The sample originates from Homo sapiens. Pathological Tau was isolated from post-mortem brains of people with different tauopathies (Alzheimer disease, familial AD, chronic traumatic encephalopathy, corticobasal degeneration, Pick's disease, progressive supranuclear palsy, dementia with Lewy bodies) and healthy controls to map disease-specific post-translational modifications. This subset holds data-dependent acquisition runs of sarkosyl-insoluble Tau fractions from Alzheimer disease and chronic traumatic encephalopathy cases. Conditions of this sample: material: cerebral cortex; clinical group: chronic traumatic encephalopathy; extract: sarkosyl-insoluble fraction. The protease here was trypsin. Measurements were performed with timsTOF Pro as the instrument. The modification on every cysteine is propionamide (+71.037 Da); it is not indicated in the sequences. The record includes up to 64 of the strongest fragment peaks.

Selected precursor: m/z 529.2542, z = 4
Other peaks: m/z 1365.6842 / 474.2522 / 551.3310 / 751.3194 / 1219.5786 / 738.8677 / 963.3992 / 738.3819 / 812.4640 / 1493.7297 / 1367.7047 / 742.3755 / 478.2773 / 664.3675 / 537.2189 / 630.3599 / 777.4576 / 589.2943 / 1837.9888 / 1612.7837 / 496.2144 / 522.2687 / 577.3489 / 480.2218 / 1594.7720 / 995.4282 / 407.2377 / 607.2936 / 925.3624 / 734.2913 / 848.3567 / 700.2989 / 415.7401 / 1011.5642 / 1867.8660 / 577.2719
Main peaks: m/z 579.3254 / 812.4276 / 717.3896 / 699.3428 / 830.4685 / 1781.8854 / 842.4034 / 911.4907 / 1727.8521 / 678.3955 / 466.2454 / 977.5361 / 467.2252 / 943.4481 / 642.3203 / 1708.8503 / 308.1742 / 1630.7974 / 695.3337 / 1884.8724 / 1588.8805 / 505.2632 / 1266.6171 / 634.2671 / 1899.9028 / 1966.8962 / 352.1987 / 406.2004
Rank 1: DPCPHQVDCFLSRPTEK (near certain)
Modifications: only the fixed ones
Calculated monoisotopic mass: 2112.9721 Da
Precursor neutral mass: 2112.988 Da
Ion assignments: 717.3896 y6, 830.4685 y7, 1727.8521 y14, 977.5361 y8, 1630.7974 y13, 1884.8724 y15-NH3, 1266.6171 y10, 1365.6842 y11, 474.2522 y4, 751.3194 internal PHQVDC, 738.8677 y12-NH3^2, 963.3992 b8, 812.4640 y7-H2O, 1493.7297 y12, 630.3599 y5, 1612.7837 y13-H2O, 480.2218 internal HQVD, 848.3567 b7, 415.7401 y7^2, 577.2719 internal PHQVD